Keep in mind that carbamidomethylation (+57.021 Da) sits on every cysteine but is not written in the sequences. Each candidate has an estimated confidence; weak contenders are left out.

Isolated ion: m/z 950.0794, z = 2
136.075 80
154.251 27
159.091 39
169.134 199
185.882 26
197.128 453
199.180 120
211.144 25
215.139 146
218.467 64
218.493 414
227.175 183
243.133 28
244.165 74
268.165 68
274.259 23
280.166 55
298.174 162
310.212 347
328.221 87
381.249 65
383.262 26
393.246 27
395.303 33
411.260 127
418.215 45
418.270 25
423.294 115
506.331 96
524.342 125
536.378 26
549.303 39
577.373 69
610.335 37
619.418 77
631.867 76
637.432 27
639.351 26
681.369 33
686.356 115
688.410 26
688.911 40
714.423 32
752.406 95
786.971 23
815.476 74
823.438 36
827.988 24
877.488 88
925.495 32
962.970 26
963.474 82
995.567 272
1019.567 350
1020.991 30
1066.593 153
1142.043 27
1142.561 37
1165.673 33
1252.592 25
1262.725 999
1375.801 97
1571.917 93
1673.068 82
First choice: ILTPVLPVAPLVHYAAPK [very high, 99%]
Chemical formula: C93H151N21O21 | Theoretical neutral mass: 1898.1393 Da | Precursor error: +2.6 ppm | Explained intensity: 69% | Bonds covered: 10 of 17 | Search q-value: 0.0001
Assignments: {"imm Y": 136.075, "internal PV-CO": 169.134, "internal PV": 197.128, "a2": 199.180, "internal LP": 211.144, "internal LT": 215.139, "b2": 227.175, "y2": 244.165, "internal PVA": 268.165, "y3-NH3": 298.174, "b3-H2O": 310.212, "b3": 328.221, "internal LPVA": 381.249, "internal LTPV": 411.260, "b5-H2O": 506.331, "b5": 524.342, "y5": 549.303, "internal PVLPVA": 577.373, "internal PLVHY": 610.335, "b6-H2O": 619.418, "y12^2+": 631.867, "b6": 637.432, "internal PLVHYA": 681.369, "y6": 686.356, "y13^2+": 688.410, "y13^2+ 13C": 688.911, "y16-H2O^2+": 827.988, "y9": 995.567, "y10": 1066.593, "y11": 1165.673, "y12": 1262.725, "y13": 1375.801, "y15": 1571.917}

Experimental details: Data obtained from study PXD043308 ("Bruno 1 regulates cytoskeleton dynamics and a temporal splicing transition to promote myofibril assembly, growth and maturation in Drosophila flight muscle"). Species: Drosophila melanogaster. The sample: material: flight muscle. The digesting enzyme was trypsin. Mass spectrometer: Q Exactive HF. Fragmentation method: HCD.